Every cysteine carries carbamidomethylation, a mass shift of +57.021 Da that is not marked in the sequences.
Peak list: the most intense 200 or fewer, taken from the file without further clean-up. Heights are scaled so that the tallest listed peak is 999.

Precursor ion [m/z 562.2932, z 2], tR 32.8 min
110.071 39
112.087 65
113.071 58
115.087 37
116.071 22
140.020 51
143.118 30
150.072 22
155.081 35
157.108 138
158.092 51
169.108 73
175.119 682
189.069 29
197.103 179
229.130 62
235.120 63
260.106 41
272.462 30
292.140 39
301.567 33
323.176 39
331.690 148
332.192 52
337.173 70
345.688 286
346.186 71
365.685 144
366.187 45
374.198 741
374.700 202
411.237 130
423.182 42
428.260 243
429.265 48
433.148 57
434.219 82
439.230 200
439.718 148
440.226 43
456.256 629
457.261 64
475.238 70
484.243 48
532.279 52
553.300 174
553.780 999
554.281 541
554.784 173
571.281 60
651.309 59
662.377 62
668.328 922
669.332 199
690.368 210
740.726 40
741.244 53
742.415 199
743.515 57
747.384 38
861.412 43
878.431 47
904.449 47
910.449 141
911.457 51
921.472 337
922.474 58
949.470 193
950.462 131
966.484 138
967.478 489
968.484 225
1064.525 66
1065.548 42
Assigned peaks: y1 +R at 175.119; y4 +GMA at 434.219; y5 +H at 571.281; y6 +P at 668.328; y8 +IE at 910.449; y9 +G at 967.478; y9++ at 484.243; b4 at 456.256; b6 +PH at 690.368; b6++ at 345.688; b7 +G at 747.384; b7++ at 374.198; b8 +M at 878.431; b8++ at 439.718; b9 +A at 949.470; b9++ at 475.238; y1-H2O at 157.108; y1-NH3 at 158.092; y2-NH3 at 229.130; y6-NH3 at 651.309; b2-NH3 at 197.103; b4-NH3 at 439.230; b6-NH3++ at 337.173; b7-NH3++ at 365.685; b8-NH3 at 861.412; a4 at 428.260; a6 at 662.377; a9 at 921.472; precursor-NH3++ at 553.780; internal-GM at 189.069; internal-PH at 235.120; internal-GMA at 260.106; internal-PHG at 292.140; internal-PHGM at 423.182; Imm-H at 110.071; Imm-R-NH3 at 112.087; b6++ iso1 at 346.186; b7-NH3++ iso1 at 366.187; b7++ iso1 at 374.700; a4 iso1 at 429.265; b4 iso1 at 457.261; precursor-NH3++ iso1 at 554.281; precursor-NH3++ iso2 at 554.784; y6 iso1 at 669.332; y8 iso1 at 911.457; a9 iso1 at 922.474; y9 iso1 at 968.484
Possible sequences: {"RGIEPHGMAR": 0.99}
Mods: none
Calculated mass: 1122.5716 Da
Mass error: +0.2 ppm
Backbone bonds with an ion: 8 of 9
Precursor neutral mass: 1122.572 Da
Order not shown by the fragments: I3-E4

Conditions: The origin of the sample is Cercospora armoraciae. Conditions of this sample: material: hyphal exudate droplets; medium: potato dextrose agar; time: 20 days growth. Enzymatic digestion was performed using trypsin. Spectra from Orbitrap Fusion Lumos.